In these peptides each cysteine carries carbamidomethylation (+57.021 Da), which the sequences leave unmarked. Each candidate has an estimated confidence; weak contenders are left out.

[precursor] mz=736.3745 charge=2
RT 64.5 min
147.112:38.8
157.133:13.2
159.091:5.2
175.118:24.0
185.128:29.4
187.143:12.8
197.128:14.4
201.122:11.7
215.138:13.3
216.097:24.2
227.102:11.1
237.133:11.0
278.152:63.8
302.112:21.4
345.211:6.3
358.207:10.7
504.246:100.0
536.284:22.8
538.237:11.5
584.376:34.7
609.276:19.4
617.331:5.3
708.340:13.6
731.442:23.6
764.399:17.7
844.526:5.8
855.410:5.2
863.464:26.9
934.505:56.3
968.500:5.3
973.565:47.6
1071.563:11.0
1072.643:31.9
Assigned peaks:
  504.246 y4
  278.152 y2
  934.505 y8
  147.112 y1
  863.464 y7
  536.284 y9(2+)
  302.112 b2
  609.276 b5
  764.399 y6
  708.340 b6
  538.237 b4
  227.102 internal-PE
  1071.563 y9
  237.133 internal-VH
  617.331 y5
  968.500 b8
  159.091 immonium W
  855.410 b7
Proposed peptide: WDVHAVFLPEMK
Match confidence: 0.99
Mods: none
Molecular formula: C70H102N16O17S
Precursor error: +1.0 ppm
Share of listed intensity explained: 60%
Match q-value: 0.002
Observed mass: 1470.734 Da

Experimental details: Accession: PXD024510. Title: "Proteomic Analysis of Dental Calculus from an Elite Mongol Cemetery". Sample conditions: organism: Homo sapiens; material: dental calculus (archaeological); extract: SP3 protein extraction, trypsin digest. Protease for the digest: trypsin. The experiment used Q Exactive as its mass spectrometer.